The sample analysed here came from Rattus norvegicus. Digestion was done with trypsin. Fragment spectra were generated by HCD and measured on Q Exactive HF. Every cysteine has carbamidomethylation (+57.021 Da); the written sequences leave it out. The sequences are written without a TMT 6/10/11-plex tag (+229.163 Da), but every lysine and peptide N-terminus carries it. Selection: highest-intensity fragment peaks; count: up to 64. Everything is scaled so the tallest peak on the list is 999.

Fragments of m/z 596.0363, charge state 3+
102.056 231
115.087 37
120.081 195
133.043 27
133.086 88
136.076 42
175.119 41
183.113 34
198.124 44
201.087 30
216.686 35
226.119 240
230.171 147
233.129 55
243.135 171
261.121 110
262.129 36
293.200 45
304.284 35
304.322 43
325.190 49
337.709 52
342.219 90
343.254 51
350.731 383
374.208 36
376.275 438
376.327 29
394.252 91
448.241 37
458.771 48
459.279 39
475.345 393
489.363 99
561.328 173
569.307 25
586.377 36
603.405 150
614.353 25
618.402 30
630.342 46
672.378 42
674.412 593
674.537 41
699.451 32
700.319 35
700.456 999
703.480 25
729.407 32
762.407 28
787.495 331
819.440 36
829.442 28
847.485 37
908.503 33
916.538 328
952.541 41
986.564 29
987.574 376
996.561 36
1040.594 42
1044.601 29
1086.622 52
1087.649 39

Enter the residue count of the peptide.
Number of residues: 12.

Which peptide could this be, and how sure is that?
1. MSLILEAVPQVK (secure, 99%)

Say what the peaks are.
376.275 -> y1 +K; 475.345 -> y2 +V; 603.405 -> y3 +Q; 700.456 -> y4 +P; 350.731 -> y4++; 448.241 -> b2 +MS; 561.328 -> b3 +L; 674.412 -> b4 +I; 787.495 -> b5 +L; 916.538 -> b6 +E; 987.574 -> b7 +A; 586.377 -> y3-NH3; 342.219 -> y4-NH3++; 198.124 -> internal-PQ-CO; 201.087 -> internal-EA; 226.119 -> internal-PQ; 243.135 -> internal-LE; 325.190 -> internal-VPQ; 102.056 -> imm. E; 230.171 -> whole tag

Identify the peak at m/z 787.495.
The signal at m/z 787.495 corresponds to b5, namely the first 5 residues (MSLIL), charge 1+.